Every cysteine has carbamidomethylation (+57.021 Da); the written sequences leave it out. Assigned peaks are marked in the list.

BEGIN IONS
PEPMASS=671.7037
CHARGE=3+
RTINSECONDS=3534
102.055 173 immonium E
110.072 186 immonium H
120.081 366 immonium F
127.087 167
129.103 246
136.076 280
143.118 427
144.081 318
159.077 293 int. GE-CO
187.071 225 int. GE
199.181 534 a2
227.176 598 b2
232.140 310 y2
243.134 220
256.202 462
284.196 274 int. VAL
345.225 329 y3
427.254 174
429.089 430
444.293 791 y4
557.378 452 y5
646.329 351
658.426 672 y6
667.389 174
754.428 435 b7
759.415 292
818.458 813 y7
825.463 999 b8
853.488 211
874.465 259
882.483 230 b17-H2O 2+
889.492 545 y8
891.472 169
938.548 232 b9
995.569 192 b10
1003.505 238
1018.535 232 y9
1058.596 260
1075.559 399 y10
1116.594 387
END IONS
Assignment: LIHFSGVALGEACTIVLRG (99%)
Formula: C90H149N25O25S
Calculated monoisotopic mass: 2012.0877 Da
Intensity explained: 65%
Bond coverage: 12 of 18
Organism: Homo sapiens
Measured neutral mass: 2012.089 Da
Residues the ladder does not order: H3-V7, R18-G19

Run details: The sample comes from Homo sapiens. The sample: clinical group: histologically normal; time: adult; material: CD4+ T cells; extract: SDS-PAGE gel protein fractionation; method: gel fractionation, LTQ Orbitrap Velos; fraction: 29. Fragmentation was done with HCD.